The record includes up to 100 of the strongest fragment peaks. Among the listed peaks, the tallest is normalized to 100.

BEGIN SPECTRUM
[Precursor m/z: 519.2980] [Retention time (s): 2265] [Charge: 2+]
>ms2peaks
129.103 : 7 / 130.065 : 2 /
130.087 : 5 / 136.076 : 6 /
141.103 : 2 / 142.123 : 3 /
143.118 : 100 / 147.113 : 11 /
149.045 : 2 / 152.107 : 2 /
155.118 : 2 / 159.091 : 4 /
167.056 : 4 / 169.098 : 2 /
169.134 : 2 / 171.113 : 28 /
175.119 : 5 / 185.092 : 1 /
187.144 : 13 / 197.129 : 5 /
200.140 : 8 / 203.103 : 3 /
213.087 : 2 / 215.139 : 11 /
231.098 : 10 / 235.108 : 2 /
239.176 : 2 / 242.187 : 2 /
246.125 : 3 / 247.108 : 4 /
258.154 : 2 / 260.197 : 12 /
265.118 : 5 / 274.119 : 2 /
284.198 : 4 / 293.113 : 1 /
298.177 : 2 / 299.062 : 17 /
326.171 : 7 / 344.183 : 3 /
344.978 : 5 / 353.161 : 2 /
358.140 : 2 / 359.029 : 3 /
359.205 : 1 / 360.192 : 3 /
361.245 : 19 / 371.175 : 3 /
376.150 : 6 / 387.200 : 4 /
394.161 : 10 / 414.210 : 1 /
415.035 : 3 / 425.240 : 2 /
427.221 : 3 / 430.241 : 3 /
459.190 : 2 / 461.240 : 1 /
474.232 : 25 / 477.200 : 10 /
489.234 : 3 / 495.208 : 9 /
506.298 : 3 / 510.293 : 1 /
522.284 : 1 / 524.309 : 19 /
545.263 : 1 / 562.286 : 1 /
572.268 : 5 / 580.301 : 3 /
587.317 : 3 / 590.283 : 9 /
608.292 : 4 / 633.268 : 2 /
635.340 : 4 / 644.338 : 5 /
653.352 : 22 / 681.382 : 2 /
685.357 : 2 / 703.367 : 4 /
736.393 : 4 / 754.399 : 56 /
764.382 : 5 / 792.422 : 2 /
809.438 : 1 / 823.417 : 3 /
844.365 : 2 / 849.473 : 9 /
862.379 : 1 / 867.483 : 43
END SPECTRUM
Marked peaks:
  147.11 y1
  260.20 y2
  361.25 y3
  524.31 y4
  653.35 y5
  754.40 y6
  867.48 y7
  171.11 b2
  284.20 b3
  129.10 y1-H2O
  130.09 y1-NH3
  242.19 y2-H2O
  506.30 y4-H2O
  635.34 y5-H2O
  736.39 y6-H2O
  849.47 y7-H2O
  425.24 y7-H2O++
  143.12 a2
  510.29 precursor-H2O++
  187.14 internal LT-CO
  197.13 internal LT-H2O
  203.10 internal TE-CO
  213.09 internal TE-H2O
  215.14 internal LT
  231.10 internal TE
  247.11 internal YT-H2O
  265.12 internal YT
  293.11 internal EY
  326.17 internal LTE-H2O
  344.18 internal LTE
  376.15 internal TEY-H2O
  394.16 internal TEY
  495.21 internal TEYT
  136.08 Imm-Y
Ranked matches: {"GILTEYTLK": "99%"}
Molecular formula: C48H80N10O15
Calculated mass: 1036.5805 Da
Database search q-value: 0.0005
Precursor neutral mass: 1036.581 Da
Order not shown by the fragments: G1-I2

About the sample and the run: The sample analysed here came from Homo sapiens. Recorded for this sample: material: lens fiber cells; extract: urea-insoluble fraction. Enzyme used for proteolysis: trypsin. Spectra from Q Exactive, fragmentation method HCD.